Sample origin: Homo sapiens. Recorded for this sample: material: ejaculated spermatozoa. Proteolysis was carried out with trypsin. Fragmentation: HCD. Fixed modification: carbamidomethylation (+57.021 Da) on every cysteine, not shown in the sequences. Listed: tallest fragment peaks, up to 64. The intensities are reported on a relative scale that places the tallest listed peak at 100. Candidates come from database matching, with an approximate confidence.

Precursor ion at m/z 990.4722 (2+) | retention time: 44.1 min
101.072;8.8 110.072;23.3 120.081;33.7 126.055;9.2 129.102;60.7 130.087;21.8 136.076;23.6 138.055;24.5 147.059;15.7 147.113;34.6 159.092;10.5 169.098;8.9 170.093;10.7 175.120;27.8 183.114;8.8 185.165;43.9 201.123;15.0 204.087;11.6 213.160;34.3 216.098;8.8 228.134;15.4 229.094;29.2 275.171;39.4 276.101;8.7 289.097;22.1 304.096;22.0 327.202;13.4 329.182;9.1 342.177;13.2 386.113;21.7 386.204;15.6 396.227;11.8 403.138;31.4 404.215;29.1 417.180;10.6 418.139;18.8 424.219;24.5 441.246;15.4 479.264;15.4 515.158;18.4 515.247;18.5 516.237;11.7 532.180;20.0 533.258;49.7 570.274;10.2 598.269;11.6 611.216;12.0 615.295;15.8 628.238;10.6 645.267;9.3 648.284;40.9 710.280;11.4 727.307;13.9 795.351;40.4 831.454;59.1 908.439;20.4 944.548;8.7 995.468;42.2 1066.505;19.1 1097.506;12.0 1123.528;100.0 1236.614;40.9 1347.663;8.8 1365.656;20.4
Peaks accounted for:
- y1 +K, 147.113
- y3 +GA, 275.171
- y4 +E, 404.215
- y5 +E, 533.258
- y6 +D, 648.284
- y7 +F, 795.351
- y8 +L, 908.439
- y9 +S, 995.468
- y10 +A, 1066.505
- y11 +G, 1123.528
- y12 +I, 1236.614
- y13 +E, 1365.656
- b5, 615.295
- y1-18, 129.102
- y1-17, 130.087
- y2-17, 201.123
- y4-18, 386.204
- y5-18, 515.247
- b5-17, 598.269
- b6-17, 727.307
- int. GAS, 216.098
- int. LN, 228.134
- int. NN, 229.094
- int. IGAS, 329.182
- int. LNN, 342.177
- immonium F, 120.081
Sequence: (carb)-VLNNMEIGASLFDEEGAK [firm, 99%]
PTMs: carbamylation on the N-terminus; Matched intensity: 53%; Backbone bonds with an ion: 12 of 17; Protein match: Phosphoglycerate kinase 2 (PGK2, P07205); Observed mass: 1978.930 Da